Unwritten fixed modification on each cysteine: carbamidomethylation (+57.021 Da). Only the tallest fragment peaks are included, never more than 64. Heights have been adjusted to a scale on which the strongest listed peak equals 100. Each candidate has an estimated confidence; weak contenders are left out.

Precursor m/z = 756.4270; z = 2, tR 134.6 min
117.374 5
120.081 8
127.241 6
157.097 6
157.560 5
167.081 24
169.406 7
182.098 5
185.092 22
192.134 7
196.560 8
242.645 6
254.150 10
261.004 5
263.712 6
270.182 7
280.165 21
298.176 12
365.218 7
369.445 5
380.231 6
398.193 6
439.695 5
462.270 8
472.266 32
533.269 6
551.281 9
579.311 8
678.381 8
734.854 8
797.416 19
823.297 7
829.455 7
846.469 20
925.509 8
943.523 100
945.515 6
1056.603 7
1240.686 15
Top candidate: ASIPSLPPAVADFVK [0.90]
Formula: C71H114N16O20; Precursor mass error: -0.1 ppm; From protein: phosphoenolpyruvate carboxykinase (GTP) (LOC115570473, A0A671VR66); Location: 29-43; Organism: Sparus aurata; Precursor neutral mass: 1510.839 Da; Specificity: one end was not made by the enzyme
Peak annotations: 120.081: immonium F, 157.097: int(PS-CO), 167.081: int(PS-H2O), 185.092: int(PS), 254.150: b3-H2O, 280.165: int(SIP-H2O), 298.176: int(SIP), 365.218: int(PPAV), 472.266: y9++, 551.281: int(PPAVAD), 579.311: y5, 678.381: y6, 846.469: y8, 925.509: y9-H2O, 943.523: y9, 1056.603: y10, 1240.686: y12

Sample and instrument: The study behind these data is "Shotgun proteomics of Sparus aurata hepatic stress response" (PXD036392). Sample species: Sparus aurata. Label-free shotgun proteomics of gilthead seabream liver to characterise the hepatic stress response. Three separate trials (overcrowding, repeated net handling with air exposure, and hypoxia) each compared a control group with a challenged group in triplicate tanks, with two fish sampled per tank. Digested with trypsin. The measurements were made on Q Exactive.